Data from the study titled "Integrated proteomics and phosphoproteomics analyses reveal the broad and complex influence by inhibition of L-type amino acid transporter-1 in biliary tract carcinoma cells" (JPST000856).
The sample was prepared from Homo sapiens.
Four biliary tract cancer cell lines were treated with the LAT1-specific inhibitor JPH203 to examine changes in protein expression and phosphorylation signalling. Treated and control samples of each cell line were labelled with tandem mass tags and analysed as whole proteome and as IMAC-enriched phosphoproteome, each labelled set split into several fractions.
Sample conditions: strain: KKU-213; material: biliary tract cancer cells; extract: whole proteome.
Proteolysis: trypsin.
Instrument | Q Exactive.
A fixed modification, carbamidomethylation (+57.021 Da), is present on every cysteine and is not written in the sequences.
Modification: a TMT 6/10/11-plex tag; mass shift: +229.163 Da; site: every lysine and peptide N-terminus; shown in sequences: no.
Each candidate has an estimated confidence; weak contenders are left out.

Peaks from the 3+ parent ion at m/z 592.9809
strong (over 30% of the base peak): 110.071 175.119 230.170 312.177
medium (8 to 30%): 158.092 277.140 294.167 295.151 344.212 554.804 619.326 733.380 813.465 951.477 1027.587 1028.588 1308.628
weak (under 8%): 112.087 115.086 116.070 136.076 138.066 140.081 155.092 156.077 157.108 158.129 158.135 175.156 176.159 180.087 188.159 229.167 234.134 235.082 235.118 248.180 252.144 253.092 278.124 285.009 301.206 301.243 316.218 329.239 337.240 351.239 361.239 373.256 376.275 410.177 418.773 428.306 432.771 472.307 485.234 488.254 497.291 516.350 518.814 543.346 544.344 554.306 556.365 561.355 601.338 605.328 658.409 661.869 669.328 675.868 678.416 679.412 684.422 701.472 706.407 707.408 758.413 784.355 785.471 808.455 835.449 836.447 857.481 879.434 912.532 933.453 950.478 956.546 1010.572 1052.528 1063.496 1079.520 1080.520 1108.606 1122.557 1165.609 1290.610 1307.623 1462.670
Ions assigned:
175.119,y1+
312.177,y2+
669.328,y5+
784.355,y6+
344.212,b1+
701.472,b2+
351.239,b2++
432.771,b3++
497.291,b4++
1108.606,b5+
554.804,b5++
619.326,b6++
675.868,b7++
733.380,b8++
157.108,y1-H2O+
158.092,y1-NH3+
294.167,y2-H2O+
295.151,y2-NH3+
410.177,y3-NH3+
316.218,a1+
253.092,int(N[Deamidated]H)
110.071,imm H
112.087,imm R-NH3
136.076,imm Y
230.170,intact tag
Peptide: NKYEDEIN[Deamidated]HR
Reliability: secure, 99%
Mods: deamidation on N8 | Calculated monoisotopic mass: 1775.9208 Da | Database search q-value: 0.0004 | Protein match: Keratin, type II cytoskeletal 7 (KRT7, P08729) | Protein's organism: Homo sapiens | Order not shown by the fragments: none